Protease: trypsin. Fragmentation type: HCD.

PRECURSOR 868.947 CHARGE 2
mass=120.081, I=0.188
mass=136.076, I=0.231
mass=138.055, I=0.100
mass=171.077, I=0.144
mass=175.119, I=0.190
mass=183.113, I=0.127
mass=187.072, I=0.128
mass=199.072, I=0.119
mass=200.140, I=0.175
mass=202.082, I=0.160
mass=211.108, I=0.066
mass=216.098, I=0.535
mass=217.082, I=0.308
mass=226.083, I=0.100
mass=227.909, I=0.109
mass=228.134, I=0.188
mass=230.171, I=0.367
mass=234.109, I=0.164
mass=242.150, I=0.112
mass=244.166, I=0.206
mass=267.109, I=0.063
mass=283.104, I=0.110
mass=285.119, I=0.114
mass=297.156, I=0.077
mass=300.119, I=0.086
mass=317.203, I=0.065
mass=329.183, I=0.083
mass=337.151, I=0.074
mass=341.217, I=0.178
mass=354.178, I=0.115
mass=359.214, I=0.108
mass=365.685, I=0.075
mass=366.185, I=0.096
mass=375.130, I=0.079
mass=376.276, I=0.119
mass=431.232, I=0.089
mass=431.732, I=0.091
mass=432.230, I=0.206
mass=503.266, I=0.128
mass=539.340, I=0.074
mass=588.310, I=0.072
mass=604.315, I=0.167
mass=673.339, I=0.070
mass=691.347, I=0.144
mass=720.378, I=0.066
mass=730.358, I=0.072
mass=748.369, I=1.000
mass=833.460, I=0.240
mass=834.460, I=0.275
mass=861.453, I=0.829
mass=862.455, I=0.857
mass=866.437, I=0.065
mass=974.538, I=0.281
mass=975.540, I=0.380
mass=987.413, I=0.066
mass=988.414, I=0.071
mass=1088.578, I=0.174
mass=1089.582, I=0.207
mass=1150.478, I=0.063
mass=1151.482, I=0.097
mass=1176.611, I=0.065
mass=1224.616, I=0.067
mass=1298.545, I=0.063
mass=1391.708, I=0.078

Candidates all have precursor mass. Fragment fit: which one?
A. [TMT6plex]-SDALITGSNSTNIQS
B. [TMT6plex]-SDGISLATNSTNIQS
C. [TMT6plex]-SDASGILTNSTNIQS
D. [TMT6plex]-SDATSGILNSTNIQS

D

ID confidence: confident
Ions assigned:
748.369 → b6
862.455 → b7 isotope
861.453 → b7
216.098 → y2-H2O
230.171 → intact tag
217.082 → y2-NH3
974.538 → b8
833.460 → a7
1089.582 → b9 isotope
432.230 → b2
341.217 → ILN internal
1088.578 → b9
604.315 → b4
234.109 → y2
691.347 → b5
503.266 → b3
329.183 → y3-H2O
730.358 → b6-H2O
673.339 → b5-H2O
720.378 → a6
317.203 → b1